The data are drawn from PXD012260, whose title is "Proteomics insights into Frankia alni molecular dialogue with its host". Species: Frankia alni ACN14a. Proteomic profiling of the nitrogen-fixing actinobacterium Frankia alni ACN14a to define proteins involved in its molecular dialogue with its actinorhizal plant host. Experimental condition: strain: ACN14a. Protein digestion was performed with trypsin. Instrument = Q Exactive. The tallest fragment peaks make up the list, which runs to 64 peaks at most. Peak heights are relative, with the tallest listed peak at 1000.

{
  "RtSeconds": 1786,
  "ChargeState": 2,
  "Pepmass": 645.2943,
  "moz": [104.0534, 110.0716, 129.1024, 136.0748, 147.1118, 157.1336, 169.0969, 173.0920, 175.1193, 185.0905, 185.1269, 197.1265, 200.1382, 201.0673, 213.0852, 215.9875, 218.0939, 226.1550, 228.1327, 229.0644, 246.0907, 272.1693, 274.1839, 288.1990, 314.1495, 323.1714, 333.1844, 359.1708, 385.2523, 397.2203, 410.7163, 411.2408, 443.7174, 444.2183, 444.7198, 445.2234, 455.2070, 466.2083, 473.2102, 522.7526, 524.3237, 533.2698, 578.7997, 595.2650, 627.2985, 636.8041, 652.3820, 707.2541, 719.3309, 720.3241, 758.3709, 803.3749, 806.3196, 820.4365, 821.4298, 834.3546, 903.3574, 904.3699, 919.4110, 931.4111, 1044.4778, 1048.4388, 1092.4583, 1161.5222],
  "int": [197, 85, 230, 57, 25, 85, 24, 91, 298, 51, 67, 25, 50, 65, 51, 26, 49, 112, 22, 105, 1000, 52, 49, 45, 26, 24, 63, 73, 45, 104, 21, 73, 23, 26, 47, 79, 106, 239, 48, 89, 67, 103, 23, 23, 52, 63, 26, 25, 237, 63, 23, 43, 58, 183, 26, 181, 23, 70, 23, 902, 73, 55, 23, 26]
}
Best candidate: MNLPDGEAEASR
Estimated confidence: 0.99
Modifications: none
Monoisotopic mass: 1288.5718 Da
Backbone bonds with an ion: 7 of 11
Protein: Poly(3-hydroxybutyrate) depolymerase (FRAAL5625, Q0RE54)
Position in protein: 463-474
Protein's organism: Frankia alni
Precursor neutral mass: 1288.574 Da
Peak labels: 104.0534 is immonium M, 175.1193 is y1, 185.0905 is internal PD-CO, 200.1382 is internal NL-CO, 213.0852 is internal PD, 218.0939 is a2, 228.1327 is internal NL, 229.0644 is b2-NH3, 246.0907 is b2, 333.1844 is y3, 359.1708 is b3, 444.2183 is y4-H2O, 466.2083 is y9^2, 522.7526 is y10^2, 533.2698 is y5, 719.3309 is y7, 834.3546 is y8, 931.4111 is y9, 1044.4778 is y10